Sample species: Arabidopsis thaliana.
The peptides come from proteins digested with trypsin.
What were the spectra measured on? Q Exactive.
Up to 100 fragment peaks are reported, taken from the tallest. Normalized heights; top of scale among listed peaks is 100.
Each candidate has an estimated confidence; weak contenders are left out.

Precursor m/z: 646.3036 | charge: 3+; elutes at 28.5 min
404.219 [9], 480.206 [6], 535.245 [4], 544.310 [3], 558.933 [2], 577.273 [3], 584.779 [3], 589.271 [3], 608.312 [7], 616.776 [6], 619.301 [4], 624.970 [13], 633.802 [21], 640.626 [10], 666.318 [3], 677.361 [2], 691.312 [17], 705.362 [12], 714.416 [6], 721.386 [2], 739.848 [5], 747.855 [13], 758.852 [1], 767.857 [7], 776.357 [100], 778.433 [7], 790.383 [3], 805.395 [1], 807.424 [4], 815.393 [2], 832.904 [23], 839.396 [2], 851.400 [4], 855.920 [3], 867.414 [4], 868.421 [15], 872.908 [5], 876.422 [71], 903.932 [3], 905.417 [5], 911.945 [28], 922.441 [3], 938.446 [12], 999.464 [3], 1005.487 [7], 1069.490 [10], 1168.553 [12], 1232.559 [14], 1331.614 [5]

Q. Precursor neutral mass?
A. Mass (neutral) 1935.889 Da, computed as (m/z − 1.00728) × 3.

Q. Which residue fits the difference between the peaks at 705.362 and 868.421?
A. The gap is 163.059, which matches tyrosine (Y), residue mass 163.063.

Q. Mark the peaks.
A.
- y4, 480.206
- y5, 608.312
- y6, 721.386
- y8, 938.446
- y9, 1069.490
- y9^2, 535.245
- y10, 1232.559
- y10^2, 616.776
- y11, 1331.614
- y11^2, 666.318
- y12^2, 739.848
- y13^2, 790.383
- b6, 705.362
- b7, 868.421
- b8, 999.464
- y5-64, 544.310
- y7-64, 714.416
- y9-64, 1005.487
- y10-64, 1168.553
- y10-64^2, 584.779
- b5-17, 589.271
- b7-17, 851.400
- a6, 677.361
- parent-64^3, 624.970
- parent-17^3, 640.626

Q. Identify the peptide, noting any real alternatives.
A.
1. KDNTFVYMC[+57.0215]GLKGM[+15.9949]EK | 99%